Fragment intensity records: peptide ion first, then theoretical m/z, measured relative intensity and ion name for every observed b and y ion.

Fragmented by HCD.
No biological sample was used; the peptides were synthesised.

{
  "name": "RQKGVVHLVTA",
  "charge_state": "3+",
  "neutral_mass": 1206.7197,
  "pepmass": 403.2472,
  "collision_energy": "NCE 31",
  "mass": [191.103, 285.167, 403.243, 413.262, 459.785, 470.283, 509.319, 559.843, 569.352, 668.420, 805.479],
  "h": [36, 2, 100, 3, 91, 2, 22, 2, 2, 6, 3],
  "ann": ["y2", "b2", "b7^2", "b3", "b8^2", "b4", "b9^2", "b10^2", "b5", "b6", "b7"]
}

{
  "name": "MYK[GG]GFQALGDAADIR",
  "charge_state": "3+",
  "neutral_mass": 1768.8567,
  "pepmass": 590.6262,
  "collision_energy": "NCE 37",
  "mass": [175.119, 269.128, 288.203, 295.111, 371.173, 403.230, 435.202, 474.267, 537.249, 545.304, 594.270, 660.331, 717.353, 741.339, 830.437, 869.397, 901.474, 940.435, 1029.532, 1233.622],
  "h": [17, 2, 100, 4, 1, 6, 2, 11, 10, 43, 2, 17, 86, 6, 22, 4, 14, 8, 1, 2],
  "ann": ["y1", "b3^2", "y2", "b2", "b5^2", "y3", "b6^2", "y4", "b3", "y5", "b4", "y6", "y7", "b5", "y8", "b6", "y9", "b7", "y10", "y12"]
}

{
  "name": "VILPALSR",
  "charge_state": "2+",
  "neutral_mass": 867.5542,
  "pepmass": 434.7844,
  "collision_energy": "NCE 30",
  "mass": [175.119, 213.160, 262.151, 272.166, 326.244, 328.708, 375.235, 446.272, 543.325, 656.409, 769.493],
  "h": [5, 49, 2, 35, 3, 8, 4, 10, 100, 54, 4],
  "ann": ["y1", "b2", "y2", "y5^2", "b3", "y6^2", "y3", "y4", "y5", "y6", "y7"]
}

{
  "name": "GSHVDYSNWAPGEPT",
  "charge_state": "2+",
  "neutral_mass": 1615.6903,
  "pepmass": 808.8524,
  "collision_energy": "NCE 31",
  "mass": [120.066, 217.118, 282.120, 346.161, 381.188, 496.215, 500.235, 571.272, 659.278, 746.310, 860.353, 1046.433, 1117.470, 1400.587],
  "h": [3, 100, 6, 1, 10, 6, 52, 5, 7, 4, 7, 12, 35, 9],
  "ann": ["y1", "y2", "b3", "y3", "b4", "b5", "y5", "y6", "b6", "b7", "b8", "b9", "b10", "b13"]
}

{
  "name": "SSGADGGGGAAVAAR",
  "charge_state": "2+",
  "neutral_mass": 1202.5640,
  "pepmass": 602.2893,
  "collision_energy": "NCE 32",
  "mass": [175.071, 175.119, 232.093, 246.156, 303.130, 317.193, 393.714, 416.262, 418.157, 451.228, 475.178, 486.746, 487.299, 515.257, 532.200, 558.336, 558.773, 615.357, 672.379, 717.280, 729.400, 786.422, 788.317, 887.385, 901.449, 972.486, 1029.507],
  "h": [15, 11, 35, 10, 16, 32, 1, 18, 13, 3, 2, 2, 29, 3, 2, 14, 3, 28, 45, 2, 50, 100, 2, 1, 93, 9, 13],
  "ann": ["b2", "y1", "b3", "y2", "b4", "y3", "y10^2", "y4", "b5", "y11^2", "b6", "y12^2", "y5", "y13^2", "b7", "y6", "y14^2", "y7", "y8", "b10", "y9", "y10", "b11", "b12", "y11", "y12", "y13"]
}

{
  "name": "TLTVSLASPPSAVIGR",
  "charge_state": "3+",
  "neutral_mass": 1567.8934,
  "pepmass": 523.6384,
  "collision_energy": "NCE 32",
  "mass": [175.119, 215.139, 232.140, 316.187, 345.224, 350.211, 398.737, 415.255, 442.253, 444.293, 515.330, 577.830, 602.362, 699.415, 796.468, 883.500, 954.537, 1067.621, 1154.653],
  "h": [35, 67, 14, 13, 15, 10, 78, 1, 4, 14, 8, 2, 34, 100, 41, 17, 12, 2, 5],
  "ann": ["y1", "b2", "y2", "b3", "y3", "y7^2", "y8^2", "b4", "y9^2", "y4", "y5", "y12^2", "y6", "y7", "y8", "y9", "y10", "y11", "y12"]
}

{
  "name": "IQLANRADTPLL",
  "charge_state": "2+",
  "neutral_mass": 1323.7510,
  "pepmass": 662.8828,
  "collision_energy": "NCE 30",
  "mass": [132.102, 242.150, 245.186, 342.239, 355.234, 384.230, 426.271, 441.743, 443.286, 492.267, 540.793, 597.336, 606.341, 696.415, 767.452, 785.452, 882.479, 899.495, 970.532, 983.527, 1080.580, 1083.616, 1193.664, 1211.674],
  "h": [11, 100, 12, 66, 17, 2, 3, 4, 9, 17, 22, 12, 1, 5, 4, 3, 41, 13, 40, 85, 2, 83, 8, 5],
  "ann": ["y1", "b2", "y2", "y3", "b3", "b7^2", "b4", "b8^2", "y4", "b9^2", "b10^2", "b11^2", "y11^2", "b6", "b7", "y7", "b8", "y8", "y9", "b9", "b10", "y10", "b11", "y11"]
}

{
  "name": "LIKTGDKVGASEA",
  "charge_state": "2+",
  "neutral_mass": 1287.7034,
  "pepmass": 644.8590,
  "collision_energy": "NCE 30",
  "mass": [219.098, 227.175, 306.130, 355.270, 434.188, 456.318, 531.775, 533.257, 588.317, 600.335, 661.352, 756.461, 776.378, 833.400, 855.530, 934.448, 983.588, 1062.543, 1070.620],
  "h": [2, 14, 4, 6, 3, 11, 100, 3, 17, 12, 8, 2, 4, 23, 4, 65, 5, 39, 3],
  "ann": ["y2", "b2", "y3", "b3", "y5", "b4", "y11^2", "y6", "y12^2", "b12^2", "y7", "b7", "y8", "y9", "b8", "y10", "b10", "y11", "b11"]
}

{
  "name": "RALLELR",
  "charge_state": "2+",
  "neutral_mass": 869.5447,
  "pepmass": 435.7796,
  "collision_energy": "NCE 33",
  "mass": [175.119, 288.203, 341.230, 417.246, 454.314, 530.330, 583.356, 643.414, 696.440, 714.451],
  "h": [75, 100, 8, 4, 19, 7, 96, 18, 14, 33],
  "ann": ["y1", "y2", "b3", "y3", "b4", "y4", "b5", "y5", "b6", "y6"]
}

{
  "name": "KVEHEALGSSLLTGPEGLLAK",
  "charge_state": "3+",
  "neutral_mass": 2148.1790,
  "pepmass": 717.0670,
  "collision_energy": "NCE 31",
  "mass": [147.113, 218.150, 312.161, 331.234, 347.680, 357.213, 364.221, 392.732, 404.222, 432.732, 443.256, 444.318, 476.248, 494.272, 499.798, 501.340, 519.764, 576.306, 623.315, 630.382, 632.848, 683.372, 694.352, 727.435, 728.424, 784.456, 807.436, 853.441, 864.457, 885.504, 951.489, 998.588, 1038.521, 1111.672, 1151.605, 1264.690],
  "h": [10, 10, 2, 12, 3, 1, 25, 7, 7, 7, 4, 2, 10, 6, 2, 17, 31, 35, 8, 5, 20, 11, 11, 40, 17, 78, 13, 2, 8, 100, 8, 32, 19, 6, 24, 5],
  "ann": ["y1", "y2", "b5^2", "y3", "b6^2", "b3", "y7^2", "y8^2", "b7^2", "b8^2", "y9^2", "y4", "b9^2", "b4", "y10^2", "y5", "b10^2", "b11^2", "b5", "y6", "b12^2", "b13^2", "b6", "y7", "y15^2", "y8", "b7", "b17^2", "b8", "y9", "b9", "y10", "b10", "y11", "b11", "b12"]
}

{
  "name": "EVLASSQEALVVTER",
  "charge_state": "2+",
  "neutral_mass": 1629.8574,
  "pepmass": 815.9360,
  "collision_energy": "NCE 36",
  "mass": [175.119, 229.118, 304.162, 342.202, 405.209, 413.239, 500.271, 504.278, 587.304, 603.346, 715.362, 716.430, 787.467, 916.510, 1028.526, 1044.568, 1131.600, 1218.632, 1289.670, 1402.754],
  "h": [37, 100, 7, 24, 32, 8, 2, 40, 1, 34, 4, 29, 53, 43, 3, 27, 48, 80, 50, 15],
  "ann": ["y1", "b2", "y2", "b3", "y3", "b4", "b5", "y4", "b6", "y5", "b7", "y6", "y7", "y8", "b10", "y9", "y10", "y11", "y12", "y13"]
}

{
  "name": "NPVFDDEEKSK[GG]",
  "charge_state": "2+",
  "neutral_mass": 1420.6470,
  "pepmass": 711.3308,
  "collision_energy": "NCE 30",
  "mass": [212.103, 261.156, 311.171, 348.188, 458.240, 476.283, 556.249, 573.267, 605.325, 605.783, 654.309, 688.294, 734.368, 817.336, 849.395, 946.379, 964.422, 1074.474, 1111.490, 1161.506, 1210.559, 1307.611],
  "h": [29, 10, 59, 16, 8, 20, 5, 2, 14, 3, 38, 2, 11, 2, 24, 5, 52, 1, 100, 3, 17, 1],
  "ann": ["b2", "y1", "b3", "y2", "b4", "y3", "y8^2", "b5", "y4", "y9^2", "y10^2", "b6", "y5", "b7", "y6", "b8", "y7", "b9", "y8", "b10", "y9", "y10"]
}